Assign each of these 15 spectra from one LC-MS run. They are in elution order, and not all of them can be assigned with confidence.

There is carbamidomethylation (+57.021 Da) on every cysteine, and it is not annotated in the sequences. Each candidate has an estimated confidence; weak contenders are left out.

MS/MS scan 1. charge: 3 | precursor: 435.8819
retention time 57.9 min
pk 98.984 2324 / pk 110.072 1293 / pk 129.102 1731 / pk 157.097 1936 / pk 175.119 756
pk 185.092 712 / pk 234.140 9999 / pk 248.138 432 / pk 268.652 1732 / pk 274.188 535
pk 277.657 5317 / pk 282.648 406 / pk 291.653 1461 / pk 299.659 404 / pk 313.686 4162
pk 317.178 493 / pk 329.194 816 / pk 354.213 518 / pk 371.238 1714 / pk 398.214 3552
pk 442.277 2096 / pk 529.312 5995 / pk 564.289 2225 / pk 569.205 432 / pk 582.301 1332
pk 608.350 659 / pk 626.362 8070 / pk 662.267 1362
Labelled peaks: y1 175.119, y2 274.188, y3 371.238, y4 442.277, y5 529.312, y6 626.362, y6 2+ 313.686, b3 329.194, y3-NH3 354.213, y6-H2O 608.350, b4-H3PO4 398.214, b5-H3PO4 2+ 248.138, b6-H3PO4 582.301, b6-H2O 662.267, b6-H3PO4 2+ 291.653, int. PS-CO 157.097, int. PS 185.092
Candidate: RTAS(ph)PSPSAPVR, probability 98%
PTMs: phosphorylation on S4
Taxon: Caenorhabditis elegans

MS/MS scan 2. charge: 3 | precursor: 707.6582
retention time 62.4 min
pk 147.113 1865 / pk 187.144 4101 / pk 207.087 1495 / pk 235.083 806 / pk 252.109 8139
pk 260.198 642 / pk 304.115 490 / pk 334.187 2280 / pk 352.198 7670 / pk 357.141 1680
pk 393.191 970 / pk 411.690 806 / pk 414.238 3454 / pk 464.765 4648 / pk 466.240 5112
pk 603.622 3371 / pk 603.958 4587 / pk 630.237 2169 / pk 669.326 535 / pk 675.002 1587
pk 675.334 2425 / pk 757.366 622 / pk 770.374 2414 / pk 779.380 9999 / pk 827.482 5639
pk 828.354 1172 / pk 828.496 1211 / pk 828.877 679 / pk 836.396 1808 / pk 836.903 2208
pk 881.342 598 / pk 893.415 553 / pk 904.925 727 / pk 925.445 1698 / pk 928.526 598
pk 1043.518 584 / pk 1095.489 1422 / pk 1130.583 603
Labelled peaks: y1 147.113, y2 260.198, y8 925.445, y16 2+ 828.354, b3 352.198, b4 466.240, b8 2+ 411.690, b9 893.415, b11 1095.489, y8-H3PO4 827.482, y8-H3PO4 2+ 414.238, y9-H3PO4 928.526, y9-H3PO4 2+ 464.765, y11-H3PO4 1130.583, y16-H3PO4 2+ 779.380, y17-H3PO4 2+ 836.396, y18-H3PO4 2+ 904.925, b3-H2O 334.187, a2 187.144, precursor-H3PO4 3+ 675.002, int. HN 252.109, int. SDT 304.115, int. PGSD 357.141, precursor-H3PO4 3+ isotope 675.334, y17-H3PO4 2+ isotope 836.903
Candidate: TIHNPGSDASDTPTSRGS(ph)IK, probability 45%; or TIHNPGSDASDTPTS(ph)RGSIK, probability 30%; or TIHNPGSDASDTPT(ph)SRGSIK, probability 10%
Same sequence; the site is what is uncertain.
Taxon: Caenorhabditis elegans

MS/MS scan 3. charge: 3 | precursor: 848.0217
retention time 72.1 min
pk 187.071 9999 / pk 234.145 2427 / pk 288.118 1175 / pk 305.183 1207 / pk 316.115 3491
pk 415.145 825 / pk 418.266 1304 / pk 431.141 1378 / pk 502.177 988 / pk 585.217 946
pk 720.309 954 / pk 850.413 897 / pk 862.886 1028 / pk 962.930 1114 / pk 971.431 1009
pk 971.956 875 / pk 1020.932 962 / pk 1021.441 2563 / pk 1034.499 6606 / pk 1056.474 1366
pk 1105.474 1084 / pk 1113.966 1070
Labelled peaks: y2 234.145, y3 305.183, y4 418.266, y8 850.413, y10 1034.499, y13 2+ 720.309, y19 2+ 1020.932, y21 2+ 1113.966, b2 187.071, b3 316.115, b4 431.141, b5 502.177, y19-H3PO4 2+ 971.956, b6-H2O 585.217, a3 288.118
Candidate: DAEDATSEAVNHST(ph)PSTSEDLASK, probability 45%; or DAEDATSEAVNHS(ph)TPSTSEDLASK, probability 25%; or DAEDATS(ph)EAVNHSTPSTSEDLASK, probability 10%; or DAEDAT(ph)SEAVNHSTPSTSEDLASK, probability 5%
Same sequence; the site is what is uncertain.
Taxon: Caenorhabditis elegans

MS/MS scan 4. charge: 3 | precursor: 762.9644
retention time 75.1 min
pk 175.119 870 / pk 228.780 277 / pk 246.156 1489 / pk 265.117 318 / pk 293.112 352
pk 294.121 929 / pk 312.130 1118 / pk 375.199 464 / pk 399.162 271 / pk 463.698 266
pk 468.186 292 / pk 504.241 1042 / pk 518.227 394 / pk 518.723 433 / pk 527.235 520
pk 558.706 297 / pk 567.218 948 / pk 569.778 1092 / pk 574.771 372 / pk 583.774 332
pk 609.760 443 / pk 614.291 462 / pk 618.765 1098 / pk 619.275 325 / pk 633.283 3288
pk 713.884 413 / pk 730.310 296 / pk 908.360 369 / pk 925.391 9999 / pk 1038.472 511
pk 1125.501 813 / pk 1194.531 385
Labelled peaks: y1 175.119, y2 246.156, y3 375.199, y4 504.241, y5 633.283, y7 925.391, y8 1038.472, y9 1125.501, b3 312.130, b4 399.162, b6 614.291, y7-NH3 908.360, y10-H3PO4 1194.531, b3-H2O 294.121, b5-H2O 468.186, precursor-H3PO4 3+ 730.310, int. YE-CO 265.117, int. YE 293.112
Candidate: SSHSSKS(ph)VDS(ph)SIYEEEEAR, probability 65%; or SSHSS(ph)KSVDS(ph)SIYEEEEAR, probability 15%; or SSHSS(ph)KS(ph)VDSSIYEEEEAR, probability 10%; or SSHSSKS(ph)VDSS(ph)IYEEEEAR, probability 5%
Same sequence; the site is what is uncertain.
Taxon: Caenorhabditis elegans

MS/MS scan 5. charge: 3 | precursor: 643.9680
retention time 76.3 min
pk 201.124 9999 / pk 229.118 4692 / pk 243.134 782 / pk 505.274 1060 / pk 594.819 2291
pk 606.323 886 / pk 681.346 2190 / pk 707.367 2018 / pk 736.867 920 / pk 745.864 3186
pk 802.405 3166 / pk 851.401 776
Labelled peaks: y4 505.274, y5 606.323, y6 707.367, y14 2+ 851.401, b2 229.118, y12-H3PO4 2+ 681.346, y13-H3PO4 2+ 745.864, y14-H3PO4 2+ 802.405, a2 201.124, int. LE 243.134
Candidate: DLLESRNS(ph)VETTTTQR, probability 55%; or DLLES(ph)RNSVETTTTQR, probability 35%
Same sequence; the site is what is uncertain.
Taxon: Caenorhabditis elegans

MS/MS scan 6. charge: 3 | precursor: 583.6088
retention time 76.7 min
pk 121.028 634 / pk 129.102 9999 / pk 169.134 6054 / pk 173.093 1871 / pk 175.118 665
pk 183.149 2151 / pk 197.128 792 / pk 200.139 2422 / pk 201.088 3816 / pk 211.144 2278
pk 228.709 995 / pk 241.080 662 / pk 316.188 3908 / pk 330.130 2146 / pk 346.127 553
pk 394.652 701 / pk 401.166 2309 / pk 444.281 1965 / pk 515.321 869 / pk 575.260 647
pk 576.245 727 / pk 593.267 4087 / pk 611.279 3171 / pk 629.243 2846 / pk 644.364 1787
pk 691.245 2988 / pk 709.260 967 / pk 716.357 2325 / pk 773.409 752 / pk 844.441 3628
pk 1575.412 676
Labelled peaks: y3 316.188, y4 444.281, y5 515.321, y6 644.364, y7 773.409, y8 844.441, b7 709.260, b7-H3PO4 611.279, b7-H2O 691.245, int. AEE 330.130, int. AEEA 401.166
Candidate: GPS(ph)QTGTPVAEEAKPIS, probability 40%; or GPSQT(ph)GTPVAEEAKPIS, probability 25%; or GPSQTGT(ph)PVAEEAKPIS, probability 20%
Same sequence; the site is what is uncertain.
Taxon: Caenorhabditis elegans

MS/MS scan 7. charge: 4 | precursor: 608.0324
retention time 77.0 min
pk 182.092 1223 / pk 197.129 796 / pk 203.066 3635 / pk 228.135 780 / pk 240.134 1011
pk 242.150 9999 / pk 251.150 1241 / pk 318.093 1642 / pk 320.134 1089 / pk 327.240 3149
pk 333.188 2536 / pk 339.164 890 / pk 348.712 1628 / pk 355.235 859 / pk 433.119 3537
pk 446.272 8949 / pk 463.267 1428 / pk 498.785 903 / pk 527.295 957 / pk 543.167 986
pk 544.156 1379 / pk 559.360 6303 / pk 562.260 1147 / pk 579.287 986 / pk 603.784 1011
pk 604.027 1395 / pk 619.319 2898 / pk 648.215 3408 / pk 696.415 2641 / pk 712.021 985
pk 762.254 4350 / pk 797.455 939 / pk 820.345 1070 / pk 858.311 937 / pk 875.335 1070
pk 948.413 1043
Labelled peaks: y3 333.188, y4 446.272, y5 559.360, y6 696.415, y6 2+ 348.712, y7 797.455, y9 2+ 463.267, y10 2+ 498.785, y11 2+ 527.295, b5 579.287, y13-H3PO4 2+ 619.319, b2-H2O 182.092, b3-NH3 320.134, b5-NH3 562.260, b7-NH3 820.345, b8-H2O 948.413, precursor-NH3 4+ 603.784, int. HL 251.150
Candidate: QAHLEEEEKS(ph)DGAGATHILSAR, probability 90%
PTMs: phosphorylation on S10

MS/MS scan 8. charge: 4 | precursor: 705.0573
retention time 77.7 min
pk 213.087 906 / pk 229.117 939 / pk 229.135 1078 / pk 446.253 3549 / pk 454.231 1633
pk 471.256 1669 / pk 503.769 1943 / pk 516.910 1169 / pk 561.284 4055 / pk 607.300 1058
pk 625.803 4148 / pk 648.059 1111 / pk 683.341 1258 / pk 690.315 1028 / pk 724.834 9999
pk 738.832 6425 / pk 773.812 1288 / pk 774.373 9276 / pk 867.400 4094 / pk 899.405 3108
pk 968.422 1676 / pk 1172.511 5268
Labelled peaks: y8 2+ 446.253, y9 2+ 503.769, y10 2+ 561.284, y11 2+ 625.803, y12 2+ 690.315, y13 2+ 773.812, b4 471.256, b6 683.341, b8 899.405, b11 1172.511, y13-H3PO4 2+ 724.834, y14-H3PO4 2+ 774.373, y16-H3PO4 2+ 867.400, b4-NH3 454.231, b9-H2O 968.422, int. PD 213.087, int. LD 229.117
Candidate: KLDNPDTDSGEVS(ph)EEDDSLASTTRR, probability 90%
PTMs: phosphorylation on S13
Taxon: Caenorhabditis elegans

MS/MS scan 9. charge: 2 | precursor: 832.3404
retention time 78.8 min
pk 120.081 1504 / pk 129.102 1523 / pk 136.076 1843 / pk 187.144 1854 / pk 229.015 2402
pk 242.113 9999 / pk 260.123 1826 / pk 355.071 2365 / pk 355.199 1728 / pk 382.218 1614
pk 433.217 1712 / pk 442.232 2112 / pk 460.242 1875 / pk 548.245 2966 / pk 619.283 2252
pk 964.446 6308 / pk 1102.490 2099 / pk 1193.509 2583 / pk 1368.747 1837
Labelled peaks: y4 433.217, y5 548.245, y6 619.283, y9 964.446, b3 260.123, y11-H3PO4 1193.509, b3-H2O 242.113, b4-H2O 355.199, Imm-F 120.081
Candidate: ASTLCS(ph)PTFADNSGR, probability 90%
PTMs: phosphorylation on S6
Taxon: Caenorhabditis elegans

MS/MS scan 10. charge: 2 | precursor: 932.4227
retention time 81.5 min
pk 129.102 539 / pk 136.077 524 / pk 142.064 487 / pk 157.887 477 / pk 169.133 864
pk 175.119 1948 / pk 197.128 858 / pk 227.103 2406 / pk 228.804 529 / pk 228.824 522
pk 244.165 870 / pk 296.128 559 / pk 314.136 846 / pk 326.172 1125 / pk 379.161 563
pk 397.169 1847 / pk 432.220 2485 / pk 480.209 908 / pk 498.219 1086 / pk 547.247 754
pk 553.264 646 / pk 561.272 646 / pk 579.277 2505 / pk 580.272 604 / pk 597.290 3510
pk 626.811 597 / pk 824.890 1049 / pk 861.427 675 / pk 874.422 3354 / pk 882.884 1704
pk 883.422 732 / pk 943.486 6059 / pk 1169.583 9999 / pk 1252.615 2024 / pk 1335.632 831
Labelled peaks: y1 175.119, y3 432.220, y4 547.247, y8 943.486, y10 1169.583, y15 2+ 882.884, b2 197.128, b3 326.172, y11-H3PO4 1252.615, y11-H3PO4 2+ 626.811, b6-H3PO4 597.290, a2 169.133, int. PE 227.103, int. PES 314.136
Candidate: VPESTT(ph)PEPLSVDQER, probability 98%
PTMs: phosphorylation on T6
Taxon: Caenorhabditis elegans

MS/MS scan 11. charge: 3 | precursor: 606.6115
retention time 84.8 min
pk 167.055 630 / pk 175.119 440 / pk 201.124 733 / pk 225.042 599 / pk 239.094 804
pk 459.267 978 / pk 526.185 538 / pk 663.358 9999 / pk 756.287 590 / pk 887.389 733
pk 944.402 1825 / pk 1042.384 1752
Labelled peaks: y1 175.119, y4 459.267, y6 663.358, b6 756.287, b9 1042.384, b8-H3PO4 887.389, b9-H3PO4 944.402
Candidate: RS(ph)TTTENDGIGFANVR, probability 35%; or RSTT(ph)TENDGIGFANVR, probability 20%; or RST(ph)TTENDGIGFANVR, probability 20%; or RSTTT(ph)ENDGIGFANVR, probability 15%
Same sequence; the site is what is uncertain.
Taxon: Caenorhabditis elegans

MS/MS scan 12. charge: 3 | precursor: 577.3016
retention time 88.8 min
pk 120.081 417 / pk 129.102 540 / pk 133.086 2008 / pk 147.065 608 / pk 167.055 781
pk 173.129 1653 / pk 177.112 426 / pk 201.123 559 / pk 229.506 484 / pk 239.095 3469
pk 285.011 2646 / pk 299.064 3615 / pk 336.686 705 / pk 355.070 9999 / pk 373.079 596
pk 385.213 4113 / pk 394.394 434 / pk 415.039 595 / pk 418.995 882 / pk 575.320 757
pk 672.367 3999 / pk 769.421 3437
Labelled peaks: y5 575.320, y6 672.367, y6 2+ 336.686, y7 769.421, y7 2+ 385.213, b2 201.123, a2 173.129
Candidate: SLS(ph)PGKTPLPPSEALR, probability 85%
PTMs: phosphorylation on S3
Taxon: Caenorhabditis elegans

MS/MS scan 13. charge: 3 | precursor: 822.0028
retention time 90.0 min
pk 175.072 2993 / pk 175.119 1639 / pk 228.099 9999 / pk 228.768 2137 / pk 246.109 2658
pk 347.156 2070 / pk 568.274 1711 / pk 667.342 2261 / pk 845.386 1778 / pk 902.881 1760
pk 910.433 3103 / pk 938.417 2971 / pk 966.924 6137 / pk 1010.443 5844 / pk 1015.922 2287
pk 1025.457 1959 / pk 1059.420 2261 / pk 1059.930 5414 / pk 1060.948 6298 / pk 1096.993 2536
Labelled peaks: y1 175.119, y4 568.274, y5 667.342, y7 910.433, y8 1025.457, y16 2+ 1015.922, y17 2+ 1059.420, b2 175.072, b3 246.109, b4 347.156, y13-H3PO4 2+ 845.386, y14-H3PO4 2+ 902.881, y15-H3PO4 2+ 938.417, y16-H3PO4 2+ 966.924, y17-H3PO4 2+ 1010.443, y18-H3PO4 2+ 1060.948, b3-H2O 228.099, y17 2+ isotope 1059.930
Candidate: SSATSGADYERS(ph)FDQDVTYER, probability 99%
PTMs: phosphorylation on S12
Taxon: Caenorhabditis elegans

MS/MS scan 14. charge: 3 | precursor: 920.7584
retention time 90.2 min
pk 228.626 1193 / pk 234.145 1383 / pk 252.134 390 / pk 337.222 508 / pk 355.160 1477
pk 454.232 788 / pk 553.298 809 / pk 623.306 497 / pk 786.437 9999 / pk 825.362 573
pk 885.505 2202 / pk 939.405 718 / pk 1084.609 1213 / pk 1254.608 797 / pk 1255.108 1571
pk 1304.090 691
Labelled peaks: y2 234.145, y7 786.437, y8 885.505, y10 1084.609, b3 252.134, b6 623.306, y22-H3PO4 2+ 1254.608, int. PEQ 355.160, int. QVPE 454.232, int. PEQVV 553.298, y22-H3PO4 2+ isotope 1255.108
Candidate: GPPLEEVREES(ph)EEDAQVPEQVVSK, probability 90%
PTMs: phosphorylation on S11
Taxon: Caenorhabditis elegans

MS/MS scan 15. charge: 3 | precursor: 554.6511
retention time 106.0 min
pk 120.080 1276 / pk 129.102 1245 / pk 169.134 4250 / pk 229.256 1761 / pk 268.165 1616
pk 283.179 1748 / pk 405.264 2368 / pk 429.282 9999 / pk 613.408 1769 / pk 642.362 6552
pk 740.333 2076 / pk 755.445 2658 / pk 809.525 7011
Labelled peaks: y4 429.282, y6 613.408, y8 809.525, y8 2+ 405.264, b7 740.333, y1-H2O 129.102, b7-H3PO4 642.362, b8-H3PO4 755.445, int. PVA 268.165
Candidate: GPT(ph)PPPLIPVAIPGKK, probability 90%
PTMs: phosphorylation on T3
Taxon: Caenorhabditis elegans

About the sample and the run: Organism(s): Caenorhabditis elegans. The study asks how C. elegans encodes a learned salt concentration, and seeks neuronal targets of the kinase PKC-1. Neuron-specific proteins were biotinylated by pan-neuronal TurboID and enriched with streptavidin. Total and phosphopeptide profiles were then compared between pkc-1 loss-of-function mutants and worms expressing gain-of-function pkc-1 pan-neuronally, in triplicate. Sample conditions: material: whole animals, neuronal proteins labelled by TurboID; genotype: pan-neuronal pkc-1(A160E) gain of function; pan-neuronal TurboID; time: young adult; extract: streptavidin-enriched proteins, phosphopeptides. The protease used was trypsin. Which instrument and fragmentation? Q Exactive HF and HCD.